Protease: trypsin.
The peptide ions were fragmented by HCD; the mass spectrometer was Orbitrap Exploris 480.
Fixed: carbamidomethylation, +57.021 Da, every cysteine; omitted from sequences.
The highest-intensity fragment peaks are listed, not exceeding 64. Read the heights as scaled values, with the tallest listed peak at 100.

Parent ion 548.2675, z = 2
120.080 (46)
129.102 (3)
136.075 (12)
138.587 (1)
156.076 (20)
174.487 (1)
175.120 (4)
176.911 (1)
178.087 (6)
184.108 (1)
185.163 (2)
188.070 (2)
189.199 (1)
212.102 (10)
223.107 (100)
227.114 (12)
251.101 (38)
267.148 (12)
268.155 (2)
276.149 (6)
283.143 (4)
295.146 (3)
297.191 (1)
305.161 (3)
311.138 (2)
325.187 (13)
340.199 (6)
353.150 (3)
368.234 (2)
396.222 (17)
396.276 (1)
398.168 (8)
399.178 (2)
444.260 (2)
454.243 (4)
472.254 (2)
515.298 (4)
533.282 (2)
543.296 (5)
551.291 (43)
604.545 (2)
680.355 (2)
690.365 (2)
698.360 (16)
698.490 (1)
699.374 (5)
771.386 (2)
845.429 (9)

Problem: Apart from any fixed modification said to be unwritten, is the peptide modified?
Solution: No, there is none to report.

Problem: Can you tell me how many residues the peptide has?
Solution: Its length is 9 residues.

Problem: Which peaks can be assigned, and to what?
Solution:
mz,ion
120.080,imm(F)
136.075,imm(Y)
156.076,y1
184.108,int(PN-CO)
212.102,int(PN)
223.107,a2
227.114,y2
251.101,b2
276.149,y5++
283.143,int(YF-CO)
311.138,int(YF)
325.187,int(PNL)
340.199,y3
396.222,int(PNLA)
398.168,b3
454.243,y4
472.254,int(FPNL)
551.291,y5
698.360,y6
845.429,y7

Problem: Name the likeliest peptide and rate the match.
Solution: SYFFPNLAH (prob. 99%)

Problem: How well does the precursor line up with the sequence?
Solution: From the calculated m/z, 548.2665, an error of +1.7 ppm follows.